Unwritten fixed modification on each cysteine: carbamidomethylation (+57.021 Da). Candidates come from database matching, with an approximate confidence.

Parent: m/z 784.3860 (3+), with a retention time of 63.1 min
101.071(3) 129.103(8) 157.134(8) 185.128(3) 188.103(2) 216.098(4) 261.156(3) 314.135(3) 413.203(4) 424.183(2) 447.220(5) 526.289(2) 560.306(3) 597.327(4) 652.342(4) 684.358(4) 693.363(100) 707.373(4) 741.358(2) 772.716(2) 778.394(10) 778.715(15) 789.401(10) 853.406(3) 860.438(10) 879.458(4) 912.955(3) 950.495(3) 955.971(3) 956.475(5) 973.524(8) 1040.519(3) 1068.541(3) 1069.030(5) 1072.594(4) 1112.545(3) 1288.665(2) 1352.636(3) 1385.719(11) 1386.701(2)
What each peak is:
101.071  a1
129.103  y1-H2O
188.103  a2
216.098  b2
261.156  y2
424.183  b5-NH3
447.220  y4
560.306  y5
707.373  y6
778.715  prec-NH3+++
853.406  b9-H2O
879.458  y8
950.495  y9
955.971  y18++
956.475  y18++ iso1
1352.636  y13
Candidate peptides:
#1 QSGPASTEIKSADEATAFIGENK (prob. 0.90)
Modified residues: none
Monoisotopic mass: 2350.1288 Da
Mass error: +3.1 ppm
Share of listed intensity explained: 25%
Bond coverage: 9 of 22
Observed mass: 2350.136 Da

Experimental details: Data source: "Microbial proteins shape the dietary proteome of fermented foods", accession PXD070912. Sample conditions: material: tempeh; extract: SDS lysate, S-Trap tryptic peptides. The protease here was trypsin. Spectra were acquired by HCD fragmentation; the instrument was Orbitrap Exploris 480.